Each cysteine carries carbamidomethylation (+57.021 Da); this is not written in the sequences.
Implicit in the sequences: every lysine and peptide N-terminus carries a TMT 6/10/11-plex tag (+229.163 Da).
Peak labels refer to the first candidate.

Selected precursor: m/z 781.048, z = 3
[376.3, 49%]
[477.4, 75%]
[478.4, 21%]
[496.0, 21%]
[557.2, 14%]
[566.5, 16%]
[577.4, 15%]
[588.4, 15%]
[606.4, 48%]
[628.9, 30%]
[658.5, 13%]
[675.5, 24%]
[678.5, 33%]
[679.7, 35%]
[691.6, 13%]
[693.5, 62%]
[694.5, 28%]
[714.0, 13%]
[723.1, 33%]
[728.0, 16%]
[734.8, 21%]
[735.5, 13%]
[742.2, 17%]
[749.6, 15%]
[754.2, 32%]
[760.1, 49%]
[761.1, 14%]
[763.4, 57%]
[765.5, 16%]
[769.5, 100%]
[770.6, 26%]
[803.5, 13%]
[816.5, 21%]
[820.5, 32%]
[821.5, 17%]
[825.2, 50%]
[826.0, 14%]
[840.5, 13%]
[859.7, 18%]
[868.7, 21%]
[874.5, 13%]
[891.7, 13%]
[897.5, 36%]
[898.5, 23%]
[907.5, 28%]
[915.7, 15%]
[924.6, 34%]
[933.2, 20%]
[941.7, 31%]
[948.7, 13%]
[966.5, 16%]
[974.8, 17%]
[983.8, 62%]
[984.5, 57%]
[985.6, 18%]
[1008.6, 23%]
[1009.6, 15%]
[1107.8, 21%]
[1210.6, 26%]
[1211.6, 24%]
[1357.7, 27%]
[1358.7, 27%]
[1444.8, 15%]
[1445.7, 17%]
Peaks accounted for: 477.4 = y2, 983.8 = b16++, 693.5 = y4, 984.5 = y7, 825.2 = b13++, 376.3 = y1, 606.4 = y3, 897.5 = y6, 679.7 = b10++, 723.1 = b11++, 820.5 = b5, 907.5 = b6, 694.5 = y4 isotope, 1357.7 = b10, 1358.7 = b10 isotope, 1210.6 = b9, 675.5 = y4-H2O, 1211.6 = b9 isotope, 1008.6 = b7, 898.5 = y6 isotope, 868.7 = b14++, 478.4 = y2 isotope, 933.2 = b15++, 985.6 = y7 isotope, 821.5 = b5 isotope, 966.5 = y7-H2O, 566.5 = y8++, 588.4 = y3-H2O, 577.4 = b3, 1009.6 = b7 isotope, 1444.8 = b11, 714.0 = b11-H2O++, 840.5 = y5, 803.5 = b5-NH3, 658.5 = y10-H2O++
Assignment: SLFNESTSDFSGM(ox)SETK (high)
Chemical formula: C94[13C]8H159N21[15N]2O37S
Calculated monoisotopic mass: 2340.1197 Da
Explained intensity: 58%
Bonds covered: 12 of 16
Protein match: Serpin B5 (Serpinb5, P70124)
Taxon: Mus musculus
Precursor neutral mass: 2340.122 Da
Stretches of unproven order: S1-F3, N4-E5, S8-D9

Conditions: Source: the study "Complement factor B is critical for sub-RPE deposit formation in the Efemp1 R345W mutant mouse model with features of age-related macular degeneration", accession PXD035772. The sample comes from Mus musculus. Proteolytic enzyme: trypsin. Instrument: Orbitrap Fusion Lumos; fragmentation: CID. Fragments were measured at unit resolution, so match them within 0.5 m/z.